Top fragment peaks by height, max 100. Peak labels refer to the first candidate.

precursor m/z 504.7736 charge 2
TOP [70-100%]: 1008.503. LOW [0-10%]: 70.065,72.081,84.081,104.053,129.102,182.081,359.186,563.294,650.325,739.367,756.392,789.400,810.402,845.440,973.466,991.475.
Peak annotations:
- 72.08: imm(V)
- 84.08: imm(K-NH3)
- 104.05: imm(M)
Top hit: TAKDLVSKM(+15.99) [toss-up, 60%]; else other [toss-up, 40%]
Probably co-isolated: MARSPGRAY (2+, m/z 504.76): y1+ 182.08, b3+ 359.19, y5+ 563.29, y6+ 650.33, b7+ 756.39

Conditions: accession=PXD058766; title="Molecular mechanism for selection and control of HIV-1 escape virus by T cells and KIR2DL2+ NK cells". The study covers Homo sapiens and Human immunodeficiency virus 1. Sample details: strain: CD4.221-C*12:02; material: B lymphoblastoid cells; treatment: HIV-1 NL4-3 PolV472A infection; genotype: virus Pol V472A mutant; time: 3 days post infection; extract: HLA class I peptides (W6/32 immunoprecipitation); fraction: even fraction pool. Digestion protocol: none (no protease). The instrument was Q Exactive HF.